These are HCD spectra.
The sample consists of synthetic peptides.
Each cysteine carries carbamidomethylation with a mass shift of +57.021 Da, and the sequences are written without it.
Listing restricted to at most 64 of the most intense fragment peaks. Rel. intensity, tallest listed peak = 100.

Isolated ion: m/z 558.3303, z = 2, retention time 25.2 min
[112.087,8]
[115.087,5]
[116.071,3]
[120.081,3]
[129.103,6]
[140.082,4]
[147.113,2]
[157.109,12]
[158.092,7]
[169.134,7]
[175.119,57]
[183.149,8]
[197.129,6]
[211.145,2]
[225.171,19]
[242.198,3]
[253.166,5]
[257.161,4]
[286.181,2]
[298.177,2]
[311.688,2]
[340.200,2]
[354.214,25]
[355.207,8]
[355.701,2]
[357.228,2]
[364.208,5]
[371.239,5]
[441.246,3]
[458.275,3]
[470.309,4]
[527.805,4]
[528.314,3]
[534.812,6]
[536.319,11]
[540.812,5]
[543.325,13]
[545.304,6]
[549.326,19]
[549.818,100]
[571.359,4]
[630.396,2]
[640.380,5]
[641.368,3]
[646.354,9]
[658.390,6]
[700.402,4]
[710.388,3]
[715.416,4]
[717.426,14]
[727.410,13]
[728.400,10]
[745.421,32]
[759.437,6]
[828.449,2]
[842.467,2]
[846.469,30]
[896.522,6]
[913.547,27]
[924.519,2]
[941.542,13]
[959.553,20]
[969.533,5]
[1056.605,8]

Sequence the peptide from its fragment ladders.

The neutral mass of the precursor (m/z 558.3303, 2+) is 1114.646 Da.

y ladder (C-terminus first), start = water + proton (19.018):
y1 175.119: +156.101 = R
y3 371.239: +196.120 = a gap (could be P + V, in either order)
y4 458.275: +87.036 = S
y5 545.304: +87.029 = S
y6 646.354: +101.050 = T
y7 759.437: +113.083 = L/I
y8 846.469: +87.032 = S
y9 959.553: +113.084 = L/I
Last y ion to MH+: 156.10 = R

Take a proton (1.007) as the start and read the b series from the N-terminus:
b? 357.228: +356.221 = a gap, not read here
b? 470.309: +113.081 = L/I
b? 571.359: +101.050 = T
b? 658.390: +87.031 = S
b? 745.421: +87.031 = S
b? 842.467: +97.046 = P
b? 941.542: +99.075 = V
How far from the last b ion to MH+ minus water? 156.10 = R

We match the spectrum to RISLTSSPVR, calculated mass 1114.646 Da. Caveat: nothing in these steps tells L from I.

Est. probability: 0.99
Marked peaks:
175.119: y1
371.239: y3
458.275: y4
545.304: y5
646.354: y6
759.437: y7
846.469: y8
959.553: y9
357.228: b3
470.309: b4
571.359: b5
286.181: b5^2
658.390: b6
745.421: b7
842.467: b8
941.542: b9
157.109: y1-18
158.092: y1-17
257.161: y2-17
354.214: y3-17
441.246: y4-17
253.166: b2-17
340.200: b3-17
640.380: b6-18
641.368: b6-17
727.410: b7-18
728.400: b7-17
364.208: b7-18^2
924.519: b9-17
242.198: a2
630.396: a6
717.426: a7
913.547: a9
549.326: parent-18^2
549.818: parent-17^2
169.134: internal-PV-28
197.129: internal-PV
112.087: immonium R-17